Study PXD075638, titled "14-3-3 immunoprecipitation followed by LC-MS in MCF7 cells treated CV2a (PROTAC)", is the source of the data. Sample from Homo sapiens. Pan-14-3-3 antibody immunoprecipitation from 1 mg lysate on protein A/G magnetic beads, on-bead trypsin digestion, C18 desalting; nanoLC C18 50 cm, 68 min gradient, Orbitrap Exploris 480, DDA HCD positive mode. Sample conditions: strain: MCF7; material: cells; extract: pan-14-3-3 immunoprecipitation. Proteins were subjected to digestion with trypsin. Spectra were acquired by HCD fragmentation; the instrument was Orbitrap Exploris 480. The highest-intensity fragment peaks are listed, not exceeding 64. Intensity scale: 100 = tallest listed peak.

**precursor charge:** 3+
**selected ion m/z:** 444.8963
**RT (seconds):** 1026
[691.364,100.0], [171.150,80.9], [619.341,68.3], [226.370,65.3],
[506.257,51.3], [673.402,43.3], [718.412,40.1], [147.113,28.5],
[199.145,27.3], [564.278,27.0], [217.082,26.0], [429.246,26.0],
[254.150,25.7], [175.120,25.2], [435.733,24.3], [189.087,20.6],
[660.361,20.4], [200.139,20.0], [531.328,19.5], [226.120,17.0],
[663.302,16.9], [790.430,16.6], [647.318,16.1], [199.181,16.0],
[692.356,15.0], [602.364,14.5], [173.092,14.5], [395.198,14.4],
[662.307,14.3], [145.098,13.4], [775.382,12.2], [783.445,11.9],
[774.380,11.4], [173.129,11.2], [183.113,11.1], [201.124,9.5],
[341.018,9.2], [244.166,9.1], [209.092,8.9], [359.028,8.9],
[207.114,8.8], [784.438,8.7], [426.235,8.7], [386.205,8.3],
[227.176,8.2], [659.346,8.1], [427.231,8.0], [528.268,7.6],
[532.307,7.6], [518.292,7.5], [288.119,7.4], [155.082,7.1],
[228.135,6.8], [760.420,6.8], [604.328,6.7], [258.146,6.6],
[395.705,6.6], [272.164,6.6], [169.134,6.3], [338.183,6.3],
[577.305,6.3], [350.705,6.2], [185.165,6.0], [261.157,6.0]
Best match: (pyro)-QKEHIHIGEMK, probability 50%; alternatively LISDNEALVDDK picked at isotope +1, probability 5%
Assignments (first sequence): 147.113: y1, 577.305: y5, 528.268: b9(2+), 426.235: b7-18(2+)